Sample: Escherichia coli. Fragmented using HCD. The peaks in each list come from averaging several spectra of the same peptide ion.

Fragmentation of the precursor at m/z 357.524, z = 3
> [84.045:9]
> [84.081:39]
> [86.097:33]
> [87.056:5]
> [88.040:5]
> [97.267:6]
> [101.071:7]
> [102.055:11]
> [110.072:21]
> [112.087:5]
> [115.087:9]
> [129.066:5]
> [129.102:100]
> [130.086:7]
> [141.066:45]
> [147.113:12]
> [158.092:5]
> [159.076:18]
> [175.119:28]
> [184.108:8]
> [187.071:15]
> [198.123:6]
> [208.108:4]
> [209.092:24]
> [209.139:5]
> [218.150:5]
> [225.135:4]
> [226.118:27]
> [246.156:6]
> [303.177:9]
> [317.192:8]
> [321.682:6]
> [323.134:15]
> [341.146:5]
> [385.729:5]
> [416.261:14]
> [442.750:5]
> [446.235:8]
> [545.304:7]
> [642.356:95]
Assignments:
imm E-H2O	84.045
imm K-NH3	84.081
imm L/I	86.097
imm N	87.056
imm D	88.040
imm Q	101.071
imm E	102.055
imm R-NH3	112.087
y1-NH3	158.092
a2	159.076
y1	175.119
b2	187.071
y2	303.177
y5^2+	321.682
y6^2+	385.729
y3	416.261
y7^2+	442.750
y4	545.304
y5	642.356
Candidate: ADNKPELQR (confidence 0.99)
PTMs: none
Elemental formula: C44H75N15O16
Matched intensity: 49%
Protein match: Threonine/serine transporter ThrP (thrP, P27837)
Location: 2-10
Organism: Escherichia coli
Order not shown by the fragments: A1-D2